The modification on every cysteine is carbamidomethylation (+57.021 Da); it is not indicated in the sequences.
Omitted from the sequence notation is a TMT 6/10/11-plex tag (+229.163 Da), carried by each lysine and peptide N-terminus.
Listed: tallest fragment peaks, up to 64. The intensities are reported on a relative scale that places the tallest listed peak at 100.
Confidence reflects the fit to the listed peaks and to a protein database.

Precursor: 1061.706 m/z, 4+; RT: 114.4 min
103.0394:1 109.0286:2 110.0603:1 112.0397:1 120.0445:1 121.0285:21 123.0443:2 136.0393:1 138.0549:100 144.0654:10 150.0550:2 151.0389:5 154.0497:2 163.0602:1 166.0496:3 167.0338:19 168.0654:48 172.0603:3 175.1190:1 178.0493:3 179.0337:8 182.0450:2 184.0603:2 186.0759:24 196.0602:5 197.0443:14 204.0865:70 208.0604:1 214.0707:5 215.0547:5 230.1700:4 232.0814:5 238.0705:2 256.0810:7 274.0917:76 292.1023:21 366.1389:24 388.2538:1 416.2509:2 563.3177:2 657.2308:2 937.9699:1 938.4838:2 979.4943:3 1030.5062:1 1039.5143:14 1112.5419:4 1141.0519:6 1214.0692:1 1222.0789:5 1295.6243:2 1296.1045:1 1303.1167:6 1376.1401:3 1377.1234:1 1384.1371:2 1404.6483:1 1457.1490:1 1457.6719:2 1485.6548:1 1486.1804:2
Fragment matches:
- 138.0549: HexNAc fragment
- 144.0654: HexNAc fragment
- 168.0654: HexNAc-2H2O
- 175.1190: y1
- 186.0759: HexNAc-H2O
- 204.0865: HexNAc
- 230.1700: intact tag
- 274.0917: NeuAc-H2O
- 292.1023: NeuAc
- 366.1389: HexHexNAc
- 388.2538: a1
- 416.2509: b1
- 563.3177: b2
- 657.2308: HexHexNAcNeuAc
- 937.9699: Y0++
- 1039.5143: Y1++
- 1112.5419: Y1+Fuc++
- 1141.0519: Y2++
- 1214.0692: Y2+Fuc++
- 1222.0789: Y3++
- 1295.6243: y12-NH3
- 1303.1167: Y4++
- 1384.1371: Y5++
Potential peptides: {"WFTSGLASNSSWFR, glycosylated (about 2368 Da of glycan, composition uncertain), taking the precursor as the M+1 isotope peak": "90%"}

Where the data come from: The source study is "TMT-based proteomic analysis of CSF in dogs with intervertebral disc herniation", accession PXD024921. Organism of origin: Canis lupus familiaris. Experimental condition: material: cerebrospinal fluid; multiplexed groups: intervertebral disc herniation and healthy control, with pooled internal standard. The enzyme used for digestion was trypsin. Measurements were performed with Q Exactive Plus as the instrument.